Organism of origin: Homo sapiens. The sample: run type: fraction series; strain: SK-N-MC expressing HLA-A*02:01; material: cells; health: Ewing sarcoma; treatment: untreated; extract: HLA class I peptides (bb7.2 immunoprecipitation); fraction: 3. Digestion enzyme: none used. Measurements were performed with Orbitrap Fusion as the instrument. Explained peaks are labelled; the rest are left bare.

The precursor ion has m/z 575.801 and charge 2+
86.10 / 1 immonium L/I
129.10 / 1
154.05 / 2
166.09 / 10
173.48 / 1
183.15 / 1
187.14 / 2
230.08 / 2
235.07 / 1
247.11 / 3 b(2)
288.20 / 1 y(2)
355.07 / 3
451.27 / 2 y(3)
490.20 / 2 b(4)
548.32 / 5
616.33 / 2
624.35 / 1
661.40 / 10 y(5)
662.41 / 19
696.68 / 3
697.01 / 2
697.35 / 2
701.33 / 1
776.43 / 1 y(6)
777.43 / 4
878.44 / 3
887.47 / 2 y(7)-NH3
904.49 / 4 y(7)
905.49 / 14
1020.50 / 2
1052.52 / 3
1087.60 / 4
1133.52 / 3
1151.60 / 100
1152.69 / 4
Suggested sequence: VM(+15.99)QDPIYRI [very likely, 90%]
PTMs: oxidation on M2
Molecular formula: C51H83N13O15S
Calculated mass: 1149.5852 Da
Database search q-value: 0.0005
Organism: Homo sapiens
Neutral mass: 1149.587 Da
Stretches of unproven order: V1-M2, P5-I6, R8-I9